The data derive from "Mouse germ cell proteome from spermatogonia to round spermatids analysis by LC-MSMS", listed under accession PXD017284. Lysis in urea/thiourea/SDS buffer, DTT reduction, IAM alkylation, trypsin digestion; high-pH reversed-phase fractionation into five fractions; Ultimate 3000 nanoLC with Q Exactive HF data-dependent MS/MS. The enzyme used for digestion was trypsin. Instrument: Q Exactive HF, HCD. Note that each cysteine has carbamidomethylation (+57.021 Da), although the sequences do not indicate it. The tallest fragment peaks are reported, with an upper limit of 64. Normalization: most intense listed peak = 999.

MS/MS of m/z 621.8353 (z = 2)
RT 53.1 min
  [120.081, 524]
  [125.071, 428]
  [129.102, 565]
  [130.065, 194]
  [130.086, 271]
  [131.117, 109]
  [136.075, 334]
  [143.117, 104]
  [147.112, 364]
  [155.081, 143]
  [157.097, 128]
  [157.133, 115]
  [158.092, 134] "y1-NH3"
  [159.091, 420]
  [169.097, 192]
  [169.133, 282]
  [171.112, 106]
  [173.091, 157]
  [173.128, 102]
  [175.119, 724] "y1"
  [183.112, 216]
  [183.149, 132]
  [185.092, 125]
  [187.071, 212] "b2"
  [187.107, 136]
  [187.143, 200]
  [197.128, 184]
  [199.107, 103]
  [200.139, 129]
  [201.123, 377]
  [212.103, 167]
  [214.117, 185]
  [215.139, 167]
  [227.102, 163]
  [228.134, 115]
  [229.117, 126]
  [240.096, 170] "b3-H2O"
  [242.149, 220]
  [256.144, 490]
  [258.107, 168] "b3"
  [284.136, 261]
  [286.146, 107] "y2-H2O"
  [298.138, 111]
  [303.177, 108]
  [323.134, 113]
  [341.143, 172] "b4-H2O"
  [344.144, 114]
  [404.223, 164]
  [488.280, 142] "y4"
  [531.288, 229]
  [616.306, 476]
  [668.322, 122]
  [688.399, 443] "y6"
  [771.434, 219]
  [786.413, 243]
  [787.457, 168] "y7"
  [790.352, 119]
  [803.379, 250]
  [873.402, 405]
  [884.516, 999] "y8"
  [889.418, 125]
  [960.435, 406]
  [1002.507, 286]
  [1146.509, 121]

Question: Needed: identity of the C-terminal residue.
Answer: Arginine (R)

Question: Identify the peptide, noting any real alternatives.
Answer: EGATPVSLALER
P(correct): 99%

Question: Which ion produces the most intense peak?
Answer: m/z 884.516 represents y8, namely the last 8 residues (PVSLALER), charge 1+.

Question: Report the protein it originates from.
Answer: A-kinase anchor protein 13 (Akap13, E9Q394), residues 199 to 210.

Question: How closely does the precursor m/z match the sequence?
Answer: Error -4.4 ppm vs. calculated m/z 621.8381.